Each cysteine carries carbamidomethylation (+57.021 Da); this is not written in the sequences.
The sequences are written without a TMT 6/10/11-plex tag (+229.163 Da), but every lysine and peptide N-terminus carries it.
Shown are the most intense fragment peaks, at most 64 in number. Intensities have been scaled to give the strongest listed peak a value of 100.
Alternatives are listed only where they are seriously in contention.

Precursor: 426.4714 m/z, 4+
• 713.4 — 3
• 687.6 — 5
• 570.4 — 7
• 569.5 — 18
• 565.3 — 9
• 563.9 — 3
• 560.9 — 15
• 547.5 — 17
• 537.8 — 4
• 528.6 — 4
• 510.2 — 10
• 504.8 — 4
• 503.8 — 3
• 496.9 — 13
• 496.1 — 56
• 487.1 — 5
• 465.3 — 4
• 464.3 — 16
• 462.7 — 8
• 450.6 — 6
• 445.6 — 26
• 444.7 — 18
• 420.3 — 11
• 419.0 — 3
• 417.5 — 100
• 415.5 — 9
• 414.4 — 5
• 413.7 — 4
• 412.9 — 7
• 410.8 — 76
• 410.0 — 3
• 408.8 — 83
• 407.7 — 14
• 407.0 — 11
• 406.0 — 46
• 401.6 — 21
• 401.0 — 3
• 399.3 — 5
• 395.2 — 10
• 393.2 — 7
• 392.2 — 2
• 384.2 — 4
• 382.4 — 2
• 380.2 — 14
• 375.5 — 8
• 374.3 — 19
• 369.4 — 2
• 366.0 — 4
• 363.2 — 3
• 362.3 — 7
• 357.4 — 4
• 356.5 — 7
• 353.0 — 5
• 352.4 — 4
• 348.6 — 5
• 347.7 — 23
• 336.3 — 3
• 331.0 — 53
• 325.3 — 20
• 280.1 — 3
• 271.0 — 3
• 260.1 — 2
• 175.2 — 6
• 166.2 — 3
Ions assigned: y1+ = 175.2, y2+ = 331.0, b1+ = 393.2, b9+++ = 415.5, y6++ = 417.5, y7++ = 445.6, b2+ = 464.3, b2+ M+1 = 465.3, y8++ = 496.1, y9-H2O++ = 560.9, b3+ = 565.3
Possible identities:
  YATM(ox)TGHHVERR, probability 0.99
Chemical formula: C69[13C]4H116N23[15N]O21S; Cleavages seen: 9 of 11; Source protein: Isoleucine--tRNA ligase, cytoplasmic (ILS1, P09436); Residues: 70-81; Taxon: Saccharomyces cerevisiae

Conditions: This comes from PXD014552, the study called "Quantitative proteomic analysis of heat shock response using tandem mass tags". organism=Saccharomyces cerevisiae. Yeast proteome changes during the heat shock response were quantified with TMT 2-plex labelling to assess the precision of peptide-level quantitation using multinotch MS3. Each labelled mix combines two conditions, was fractionated by basic-pH reversed-phase chromatography, and was analysed as a series of fractions; three such experiments were run. Recorded for this sample: run type: fraction series; method: TMT 2-plex, multinotch SPS-MS3, Orbitrap Fusion; fraction: super-fraction 11. Fragments were measured at unit resolution, so match them within 0.5 m/z.